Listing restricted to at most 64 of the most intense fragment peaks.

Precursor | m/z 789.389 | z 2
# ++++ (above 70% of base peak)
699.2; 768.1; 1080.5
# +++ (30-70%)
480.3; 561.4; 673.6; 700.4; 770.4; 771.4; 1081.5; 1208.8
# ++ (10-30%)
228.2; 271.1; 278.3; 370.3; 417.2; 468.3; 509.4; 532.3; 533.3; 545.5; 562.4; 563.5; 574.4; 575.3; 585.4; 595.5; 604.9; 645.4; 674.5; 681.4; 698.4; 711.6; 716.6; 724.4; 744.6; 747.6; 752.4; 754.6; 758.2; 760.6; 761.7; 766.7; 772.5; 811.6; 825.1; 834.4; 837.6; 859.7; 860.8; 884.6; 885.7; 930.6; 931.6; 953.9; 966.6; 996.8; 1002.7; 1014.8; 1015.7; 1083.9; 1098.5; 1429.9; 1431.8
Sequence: (carb)-LNVKNEELDAMMK
P(correct): 80%
Other candidates: something else - 20%
Observed mass: 1576.763 Da
Peak identities: y2 (278.3); y4 (480.3); y7 (837.6); y9 (1080.5); y10 (1208.8); y10^2+ (604.9); y12^2+ (711.6); b2 (271.1); b3 (370.3); b9 (1098.5); b12 (1431.8); b12^2+ (716.6); b6-17 (724.4); y5 or b5-17 (595.5); y8 or b8-17 (966.6); y9 13C (1081.5)

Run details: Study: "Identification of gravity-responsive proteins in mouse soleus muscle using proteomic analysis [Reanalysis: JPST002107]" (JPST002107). organism=Mus musculus. Protease used: trypsin. Run on LTQ Orbitrap Elite, fragmented with CID. Expect fragment mass errors of up to 0.5 m/z.